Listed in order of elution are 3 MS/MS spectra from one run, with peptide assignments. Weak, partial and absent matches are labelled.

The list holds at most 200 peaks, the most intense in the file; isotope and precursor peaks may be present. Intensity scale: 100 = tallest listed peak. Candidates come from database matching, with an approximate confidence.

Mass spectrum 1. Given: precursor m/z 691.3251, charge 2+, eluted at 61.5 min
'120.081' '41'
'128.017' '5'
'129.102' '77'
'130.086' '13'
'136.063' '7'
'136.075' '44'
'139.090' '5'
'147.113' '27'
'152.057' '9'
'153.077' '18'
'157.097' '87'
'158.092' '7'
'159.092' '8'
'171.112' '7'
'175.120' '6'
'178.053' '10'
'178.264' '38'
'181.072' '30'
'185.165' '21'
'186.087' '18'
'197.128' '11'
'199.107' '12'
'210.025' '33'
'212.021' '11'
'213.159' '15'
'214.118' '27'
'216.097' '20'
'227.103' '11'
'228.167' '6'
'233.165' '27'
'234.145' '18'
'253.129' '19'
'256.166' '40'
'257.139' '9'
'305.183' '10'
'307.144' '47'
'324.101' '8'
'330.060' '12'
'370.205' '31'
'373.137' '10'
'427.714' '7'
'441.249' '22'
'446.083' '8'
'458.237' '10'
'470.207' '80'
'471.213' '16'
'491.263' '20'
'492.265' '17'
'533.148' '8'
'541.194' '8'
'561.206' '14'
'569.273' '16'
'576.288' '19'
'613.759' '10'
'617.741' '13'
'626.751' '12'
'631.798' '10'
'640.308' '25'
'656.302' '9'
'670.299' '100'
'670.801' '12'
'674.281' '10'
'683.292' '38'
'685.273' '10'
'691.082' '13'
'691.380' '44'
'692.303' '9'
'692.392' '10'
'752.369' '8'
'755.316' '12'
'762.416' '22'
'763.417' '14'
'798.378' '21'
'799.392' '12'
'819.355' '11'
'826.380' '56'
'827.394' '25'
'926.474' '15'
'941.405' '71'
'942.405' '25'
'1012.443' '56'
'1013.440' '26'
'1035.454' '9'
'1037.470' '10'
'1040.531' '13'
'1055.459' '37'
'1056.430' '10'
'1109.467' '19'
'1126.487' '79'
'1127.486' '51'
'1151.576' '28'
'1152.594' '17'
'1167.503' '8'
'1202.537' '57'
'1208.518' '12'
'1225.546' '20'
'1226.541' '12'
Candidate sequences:
- (+43.01)-LVNADGEAVYC(+57.02)K (highly likely)
Matched peaks:
129.102	a1
130.086	y1-17
136.075	immonium Y
147.113	y1
157.097	b1
158.092	NA-28 internal
171.112	AV internal
186.087	NA internal
214.118	VN internal
228.167	a2
256.166	b2
307.144	y2
324.101	YC(+57.02) internal
370.205	b3
373.137	ADGE internal
441.249	b4
470.207	y3
471.213	y3 iso1
569.273	y4
640.308	y5
826.380	y7
941.405	y8
942.405	y8 iso1
1012.443	y9
1013.440	y9 iso1
1109.467	y10-17
1126.487	y10
1127.486	y10 iso1
1208.518	y11-17
1225.546	y11
1226.541	y11 iso1

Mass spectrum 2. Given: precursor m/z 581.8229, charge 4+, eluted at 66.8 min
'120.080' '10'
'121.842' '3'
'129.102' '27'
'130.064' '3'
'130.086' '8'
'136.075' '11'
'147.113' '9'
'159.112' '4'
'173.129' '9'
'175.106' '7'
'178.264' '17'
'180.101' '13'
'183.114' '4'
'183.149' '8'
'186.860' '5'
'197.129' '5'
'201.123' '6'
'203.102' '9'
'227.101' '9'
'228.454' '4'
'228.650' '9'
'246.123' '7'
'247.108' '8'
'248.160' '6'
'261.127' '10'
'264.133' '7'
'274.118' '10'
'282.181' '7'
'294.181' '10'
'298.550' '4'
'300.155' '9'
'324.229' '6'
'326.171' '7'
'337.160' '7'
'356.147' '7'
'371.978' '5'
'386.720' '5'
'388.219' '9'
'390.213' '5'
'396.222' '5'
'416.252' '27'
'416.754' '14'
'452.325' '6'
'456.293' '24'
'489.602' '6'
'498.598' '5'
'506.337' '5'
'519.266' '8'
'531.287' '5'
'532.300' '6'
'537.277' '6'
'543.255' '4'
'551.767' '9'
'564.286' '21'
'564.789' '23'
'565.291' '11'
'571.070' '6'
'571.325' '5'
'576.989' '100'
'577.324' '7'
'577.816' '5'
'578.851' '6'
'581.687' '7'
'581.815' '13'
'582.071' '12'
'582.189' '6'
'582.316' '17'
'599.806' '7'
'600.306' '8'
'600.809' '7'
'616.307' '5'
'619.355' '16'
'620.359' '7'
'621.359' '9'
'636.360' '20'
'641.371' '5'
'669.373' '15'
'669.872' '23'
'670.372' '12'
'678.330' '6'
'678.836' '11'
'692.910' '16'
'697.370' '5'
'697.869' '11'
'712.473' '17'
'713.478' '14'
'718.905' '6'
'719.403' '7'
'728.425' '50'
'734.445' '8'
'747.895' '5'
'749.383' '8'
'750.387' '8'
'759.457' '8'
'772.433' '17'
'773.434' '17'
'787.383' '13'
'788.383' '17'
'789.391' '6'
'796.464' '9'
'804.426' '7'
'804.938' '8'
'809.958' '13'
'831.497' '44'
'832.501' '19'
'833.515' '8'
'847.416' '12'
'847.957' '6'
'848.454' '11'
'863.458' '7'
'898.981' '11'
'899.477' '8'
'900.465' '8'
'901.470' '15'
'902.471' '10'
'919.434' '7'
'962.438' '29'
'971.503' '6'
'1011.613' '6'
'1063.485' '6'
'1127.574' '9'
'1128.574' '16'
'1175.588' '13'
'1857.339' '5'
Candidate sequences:
- (+43.01)-GVHTVKNPENFKVPLDVIFK (more likely than not)
Matched peaks:
120.080	immonium F
129.102	y1-18
130.086	y1-17
147.113	y1
294.181	y2
337.160	b3
390.213	b7(2+)
416.252	y7(2+)
416.754	y7(2+) iso1
498.598	b13(3+)
506.337	y4
519.266	b5-18
537.277	b5
551.767	b10-17(2+)
621.359	y5
697.869	b12(2+)
734.445	y6
773.434	y13(2+)
831.497	y7
832.501	y7 iso1
901.470	b16-17(2+)

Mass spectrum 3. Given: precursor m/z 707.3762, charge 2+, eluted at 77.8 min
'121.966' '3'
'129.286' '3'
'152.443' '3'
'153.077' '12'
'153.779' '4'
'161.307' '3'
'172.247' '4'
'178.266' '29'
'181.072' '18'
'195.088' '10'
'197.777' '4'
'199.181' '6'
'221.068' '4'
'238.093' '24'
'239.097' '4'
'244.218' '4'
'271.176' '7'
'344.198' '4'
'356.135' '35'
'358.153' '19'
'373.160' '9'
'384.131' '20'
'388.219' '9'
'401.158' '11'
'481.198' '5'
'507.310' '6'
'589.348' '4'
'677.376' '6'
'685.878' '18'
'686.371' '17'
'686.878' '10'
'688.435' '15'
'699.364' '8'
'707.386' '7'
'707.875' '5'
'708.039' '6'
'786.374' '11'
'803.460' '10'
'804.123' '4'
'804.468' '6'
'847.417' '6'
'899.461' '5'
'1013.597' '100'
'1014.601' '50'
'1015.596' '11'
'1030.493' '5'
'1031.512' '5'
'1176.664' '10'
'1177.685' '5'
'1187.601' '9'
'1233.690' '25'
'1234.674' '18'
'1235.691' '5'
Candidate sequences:
- (+43.01)-HGYPIDLLLSSR (about even)
Matched peaks:
153.077	a1
181.072	b1
238.093	b2
239.097	b2 iso1
373.160	a3
401.158	b3
507.310	y9(2+)
688.435	y6
803.460	y7
804.468	y7 iso1
1013.597	y9
1014.601	y9 iso1
1015.596	y9 iso2
1176.664	y10
1233.690	y11

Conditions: organism=Mus musculus. The study profiles the protein composition of 80S monosomes purified from nine adult mouse tissues to look for tissue-specific ribosome heterogeneity. It also profiles testes at 1, 2, 3 and 4 weeks after birth to follow ribosome composition during testis development. The sample: material: liver; time: adult; extract: 80S ribosome (monosome) proteins. Proteolytic enzyme: trypsin. The instrument was Orbitrap Fusion Lumos, and the fragmentation method was HCD.